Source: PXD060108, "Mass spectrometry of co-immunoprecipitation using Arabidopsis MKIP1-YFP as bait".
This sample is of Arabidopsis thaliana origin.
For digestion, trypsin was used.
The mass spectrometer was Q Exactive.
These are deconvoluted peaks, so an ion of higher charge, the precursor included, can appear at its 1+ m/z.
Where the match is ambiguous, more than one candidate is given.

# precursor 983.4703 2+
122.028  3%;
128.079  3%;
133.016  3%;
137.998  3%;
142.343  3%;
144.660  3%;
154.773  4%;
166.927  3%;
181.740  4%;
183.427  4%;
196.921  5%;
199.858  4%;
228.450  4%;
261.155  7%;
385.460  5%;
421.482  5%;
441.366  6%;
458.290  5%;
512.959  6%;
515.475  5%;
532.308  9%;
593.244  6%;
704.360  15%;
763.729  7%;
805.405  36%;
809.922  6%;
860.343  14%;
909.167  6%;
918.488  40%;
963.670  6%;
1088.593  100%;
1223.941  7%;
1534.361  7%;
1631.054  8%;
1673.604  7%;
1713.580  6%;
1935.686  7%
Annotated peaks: 261.16 [y_2 +NK], 532.31 [y_5 +SAI], 704.36 [y_7 +GD], 805.41 [y_8 +T], 918.49 [y_9 +L], 1088.59 [y_11 +GL], 860.34 [b_8-H2O]
Peptide: ETFGDDNVGLLTGDSAINK
ID confidence: good
Runners-up: -
Modifications: none
Chemical formula: C83H132N22O33
Cleavages seen: 6 of 18
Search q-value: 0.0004
Measured neutral mass: 1964.926 Da